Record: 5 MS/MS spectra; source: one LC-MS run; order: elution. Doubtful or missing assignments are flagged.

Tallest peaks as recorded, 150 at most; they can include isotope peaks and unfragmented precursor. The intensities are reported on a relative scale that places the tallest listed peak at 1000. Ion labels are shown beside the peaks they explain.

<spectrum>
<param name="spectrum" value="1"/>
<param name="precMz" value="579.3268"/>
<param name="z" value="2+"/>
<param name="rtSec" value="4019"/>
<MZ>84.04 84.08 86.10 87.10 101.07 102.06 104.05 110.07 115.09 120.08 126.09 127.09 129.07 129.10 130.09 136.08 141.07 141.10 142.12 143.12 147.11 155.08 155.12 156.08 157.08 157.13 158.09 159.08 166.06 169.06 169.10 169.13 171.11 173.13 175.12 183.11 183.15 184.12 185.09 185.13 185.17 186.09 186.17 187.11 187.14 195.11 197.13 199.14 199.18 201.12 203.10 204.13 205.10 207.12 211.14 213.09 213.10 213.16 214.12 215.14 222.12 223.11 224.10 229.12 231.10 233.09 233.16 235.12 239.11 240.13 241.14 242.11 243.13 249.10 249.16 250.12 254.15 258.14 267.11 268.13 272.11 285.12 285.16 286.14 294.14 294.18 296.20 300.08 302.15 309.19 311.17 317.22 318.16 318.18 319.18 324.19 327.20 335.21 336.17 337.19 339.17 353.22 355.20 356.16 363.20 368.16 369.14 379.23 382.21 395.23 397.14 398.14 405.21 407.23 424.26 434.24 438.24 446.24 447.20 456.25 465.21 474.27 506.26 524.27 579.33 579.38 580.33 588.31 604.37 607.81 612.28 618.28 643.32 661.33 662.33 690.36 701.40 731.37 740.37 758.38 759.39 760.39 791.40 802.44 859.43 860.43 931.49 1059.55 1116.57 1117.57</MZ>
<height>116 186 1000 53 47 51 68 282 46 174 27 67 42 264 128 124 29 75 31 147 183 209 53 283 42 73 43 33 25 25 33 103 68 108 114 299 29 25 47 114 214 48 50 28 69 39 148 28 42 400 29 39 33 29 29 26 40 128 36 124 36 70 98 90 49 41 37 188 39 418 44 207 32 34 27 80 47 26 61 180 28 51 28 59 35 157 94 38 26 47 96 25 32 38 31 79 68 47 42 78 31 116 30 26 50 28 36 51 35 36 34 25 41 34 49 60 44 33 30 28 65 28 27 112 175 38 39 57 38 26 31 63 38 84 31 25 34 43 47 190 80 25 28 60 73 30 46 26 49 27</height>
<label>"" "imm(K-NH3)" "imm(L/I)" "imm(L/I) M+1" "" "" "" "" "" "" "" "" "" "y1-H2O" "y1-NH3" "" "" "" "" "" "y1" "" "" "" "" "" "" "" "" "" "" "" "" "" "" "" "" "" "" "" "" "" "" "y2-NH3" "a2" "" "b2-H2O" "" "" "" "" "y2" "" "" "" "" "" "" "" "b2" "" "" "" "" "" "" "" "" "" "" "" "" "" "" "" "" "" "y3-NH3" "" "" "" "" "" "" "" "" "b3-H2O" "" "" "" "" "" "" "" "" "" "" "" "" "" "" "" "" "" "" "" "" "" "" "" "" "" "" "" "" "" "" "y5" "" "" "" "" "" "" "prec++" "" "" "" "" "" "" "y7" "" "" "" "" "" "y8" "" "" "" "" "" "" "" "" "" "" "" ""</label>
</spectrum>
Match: LTVLLGDNGAGK (confidence 55%)
Probably mixed in: DLETINGLER (2+, m/z 580.30): 175.12: y1, 229.12: b2, 474.27: y4, 588.31: y5, 701.40: y6, 802.44: y7, 931.49: y8

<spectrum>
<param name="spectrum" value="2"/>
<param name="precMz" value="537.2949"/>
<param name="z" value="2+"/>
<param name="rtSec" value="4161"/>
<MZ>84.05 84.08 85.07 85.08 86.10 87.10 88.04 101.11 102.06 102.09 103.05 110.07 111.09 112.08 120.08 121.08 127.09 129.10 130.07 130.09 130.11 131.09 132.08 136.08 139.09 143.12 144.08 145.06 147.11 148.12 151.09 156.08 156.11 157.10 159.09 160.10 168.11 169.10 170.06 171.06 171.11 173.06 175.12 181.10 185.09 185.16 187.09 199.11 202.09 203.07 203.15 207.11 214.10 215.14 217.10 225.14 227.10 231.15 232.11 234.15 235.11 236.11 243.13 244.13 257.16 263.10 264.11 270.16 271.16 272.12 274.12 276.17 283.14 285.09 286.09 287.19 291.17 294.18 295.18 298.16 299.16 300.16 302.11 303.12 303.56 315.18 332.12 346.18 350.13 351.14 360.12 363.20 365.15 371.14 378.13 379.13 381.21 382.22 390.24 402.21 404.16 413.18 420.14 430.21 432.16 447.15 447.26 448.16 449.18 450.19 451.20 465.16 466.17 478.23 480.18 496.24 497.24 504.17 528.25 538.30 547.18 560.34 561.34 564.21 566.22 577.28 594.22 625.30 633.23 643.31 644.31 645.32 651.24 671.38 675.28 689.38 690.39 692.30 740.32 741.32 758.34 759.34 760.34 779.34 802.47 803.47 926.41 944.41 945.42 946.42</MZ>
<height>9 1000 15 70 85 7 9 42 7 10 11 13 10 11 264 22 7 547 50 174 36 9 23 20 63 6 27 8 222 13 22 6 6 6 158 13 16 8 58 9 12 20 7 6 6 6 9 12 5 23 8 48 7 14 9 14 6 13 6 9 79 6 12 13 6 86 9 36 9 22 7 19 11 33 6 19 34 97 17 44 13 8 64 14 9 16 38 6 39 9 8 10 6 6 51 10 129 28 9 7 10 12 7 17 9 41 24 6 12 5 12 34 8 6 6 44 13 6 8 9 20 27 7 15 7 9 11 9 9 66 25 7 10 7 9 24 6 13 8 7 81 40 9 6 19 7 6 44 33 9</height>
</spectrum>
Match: no confident match
Seems to contain ions of: KWDFDSFK (2+, m/z 536.76): 147.11: y1, 294.18: y2, 315.18: b2, 381.21: y3, 430.21: b3, 496.24: y4, 577.28: b4, 643.31: y5, 692.30: b5, 758.34: y6, 779.34: b6, 926.41: b7, 944.41: y7

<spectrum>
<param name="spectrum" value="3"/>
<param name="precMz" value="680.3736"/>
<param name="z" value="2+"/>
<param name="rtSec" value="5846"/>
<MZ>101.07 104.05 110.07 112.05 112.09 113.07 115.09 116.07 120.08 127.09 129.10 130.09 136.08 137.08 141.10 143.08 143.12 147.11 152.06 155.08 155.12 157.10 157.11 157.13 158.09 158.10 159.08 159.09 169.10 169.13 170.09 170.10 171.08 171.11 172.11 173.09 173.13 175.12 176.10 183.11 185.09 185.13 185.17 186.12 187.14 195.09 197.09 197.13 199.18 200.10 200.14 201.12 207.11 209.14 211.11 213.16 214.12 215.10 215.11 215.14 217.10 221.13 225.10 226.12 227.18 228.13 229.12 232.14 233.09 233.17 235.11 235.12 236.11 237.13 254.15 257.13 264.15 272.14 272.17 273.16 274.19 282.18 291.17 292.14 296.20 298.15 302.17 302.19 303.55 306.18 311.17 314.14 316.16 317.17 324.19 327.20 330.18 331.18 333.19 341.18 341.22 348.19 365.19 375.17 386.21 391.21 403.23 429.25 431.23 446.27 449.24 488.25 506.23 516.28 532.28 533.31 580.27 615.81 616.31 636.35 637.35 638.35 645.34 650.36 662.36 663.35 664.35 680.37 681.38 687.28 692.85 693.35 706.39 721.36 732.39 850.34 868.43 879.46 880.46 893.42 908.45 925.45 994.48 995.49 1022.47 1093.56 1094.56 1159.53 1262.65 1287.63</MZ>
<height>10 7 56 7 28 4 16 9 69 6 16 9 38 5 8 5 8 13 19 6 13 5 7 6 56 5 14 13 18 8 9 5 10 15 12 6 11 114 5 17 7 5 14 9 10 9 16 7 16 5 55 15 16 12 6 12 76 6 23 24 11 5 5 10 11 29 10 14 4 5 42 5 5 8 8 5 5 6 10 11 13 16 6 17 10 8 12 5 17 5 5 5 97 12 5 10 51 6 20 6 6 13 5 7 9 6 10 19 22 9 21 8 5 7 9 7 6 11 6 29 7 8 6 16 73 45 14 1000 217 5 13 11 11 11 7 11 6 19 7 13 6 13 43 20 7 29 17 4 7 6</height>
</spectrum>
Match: not identified

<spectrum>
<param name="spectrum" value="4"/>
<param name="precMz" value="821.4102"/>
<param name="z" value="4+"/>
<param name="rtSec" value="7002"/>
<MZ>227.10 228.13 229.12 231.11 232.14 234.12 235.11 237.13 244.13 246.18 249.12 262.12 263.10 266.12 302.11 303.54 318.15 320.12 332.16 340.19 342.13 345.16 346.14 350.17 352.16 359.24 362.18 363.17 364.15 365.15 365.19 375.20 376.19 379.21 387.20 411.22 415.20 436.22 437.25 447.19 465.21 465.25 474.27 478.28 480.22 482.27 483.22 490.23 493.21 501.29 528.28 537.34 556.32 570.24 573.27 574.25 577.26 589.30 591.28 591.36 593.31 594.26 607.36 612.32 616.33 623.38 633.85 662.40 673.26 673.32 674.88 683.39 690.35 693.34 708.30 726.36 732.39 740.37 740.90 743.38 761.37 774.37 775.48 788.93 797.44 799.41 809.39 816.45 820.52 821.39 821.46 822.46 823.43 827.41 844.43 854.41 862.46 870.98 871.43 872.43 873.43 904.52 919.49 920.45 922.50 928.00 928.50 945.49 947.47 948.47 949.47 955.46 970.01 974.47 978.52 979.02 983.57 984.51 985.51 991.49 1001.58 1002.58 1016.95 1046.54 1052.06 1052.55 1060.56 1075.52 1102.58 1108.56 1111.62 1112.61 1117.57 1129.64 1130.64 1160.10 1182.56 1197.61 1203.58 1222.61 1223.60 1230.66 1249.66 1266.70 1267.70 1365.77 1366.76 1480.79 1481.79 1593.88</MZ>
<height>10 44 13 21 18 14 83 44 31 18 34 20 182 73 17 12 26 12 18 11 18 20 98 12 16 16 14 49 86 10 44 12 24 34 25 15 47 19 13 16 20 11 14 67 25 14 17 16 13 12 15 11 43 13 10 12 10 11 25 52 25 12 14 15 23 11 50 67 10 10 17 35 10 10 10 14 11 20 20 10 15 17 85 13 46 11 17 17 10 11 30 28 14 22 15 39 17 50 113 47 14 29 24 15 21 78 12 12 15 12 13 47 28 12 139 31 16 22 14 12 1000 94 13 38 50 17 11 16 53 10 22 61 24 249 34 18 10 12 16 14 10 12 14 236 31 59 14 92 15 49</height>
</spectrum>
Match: no reliable match

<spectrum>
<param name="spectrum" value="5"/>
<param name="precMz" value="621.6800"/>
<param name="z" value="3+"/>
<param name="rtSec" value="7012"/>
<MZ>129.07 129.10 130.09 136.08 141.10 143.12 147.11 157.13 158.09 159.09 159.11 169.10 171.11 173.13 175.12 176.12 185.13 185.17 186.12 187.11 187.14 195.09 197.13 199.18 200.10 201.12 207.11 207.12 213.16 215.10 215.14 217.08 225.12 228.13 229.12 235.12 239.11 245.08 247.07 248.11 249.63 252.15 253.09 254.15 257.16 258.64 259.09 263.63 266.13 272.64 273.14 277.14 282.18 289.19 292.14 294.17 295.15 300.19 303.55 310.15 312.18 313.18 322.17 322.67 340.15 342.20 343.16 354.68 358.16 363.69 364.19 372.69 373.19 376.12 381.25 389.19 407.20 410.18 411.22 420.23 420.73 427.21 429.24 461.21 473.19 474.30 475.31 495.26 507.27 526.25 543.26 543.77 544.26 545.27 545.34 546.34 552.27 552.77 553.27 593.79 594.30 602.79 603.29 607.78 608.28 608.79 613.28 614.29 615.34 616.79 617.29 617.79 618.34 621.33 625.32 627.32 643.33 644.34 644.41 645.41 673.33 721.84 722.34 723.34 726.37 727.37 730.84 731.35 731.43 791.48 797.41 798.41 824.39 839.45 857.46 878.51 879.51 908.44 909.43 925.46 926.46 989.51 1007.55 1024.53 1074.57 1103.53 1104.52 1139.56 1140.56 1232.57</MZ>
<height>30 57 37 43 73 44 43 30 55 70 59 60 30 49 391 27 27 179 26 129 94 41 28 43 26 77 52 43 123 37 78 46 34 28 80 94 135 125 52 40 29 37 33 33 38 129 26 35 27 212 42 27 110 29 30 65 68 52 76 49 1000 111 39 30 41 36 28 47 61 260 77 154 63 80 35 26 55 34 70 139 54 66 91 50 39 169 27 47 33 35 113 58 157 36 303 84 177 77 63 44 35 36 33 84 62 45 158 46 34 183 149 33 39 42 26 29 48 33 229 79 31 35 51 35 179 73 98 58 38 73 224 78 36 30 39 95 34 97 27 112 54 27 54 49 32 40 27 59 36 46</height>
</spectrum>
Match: no peptide assigned
Seems to contain ions of: HTAPHVTLMDEIDVQALWDHR (4+, m/z 621.81): 175.12: y1, 239.11: b2, 310.15: b3, 312.18: y2, 407.20: b4, 427.21: y3, 544.26: b5, 613.28: y4, 643.33: b6, 726.37: y5, 797.41: y6, 857.46: b8, 925.46: y7, 1024.53: y8, 1103.53: b10, 1139.56: y9, 1232.57: b11

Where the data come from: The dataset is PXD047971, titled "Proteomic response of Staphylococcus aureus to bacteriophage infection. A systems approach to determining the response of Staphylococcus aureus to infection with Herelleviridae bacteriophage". This sample is of Staphylococcus aureus origin. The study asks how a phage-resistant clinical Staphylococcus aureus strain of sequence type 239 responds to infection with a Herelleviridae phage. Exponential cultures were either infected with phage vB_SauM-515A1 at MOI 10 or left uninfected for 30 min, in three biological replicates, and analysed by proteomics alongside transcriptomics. Sample details: strain: SA191REV (sequence type 239); material: cells; medium: LB. The digestion used trypsin. Analysis was carried out on Q Exactive HF.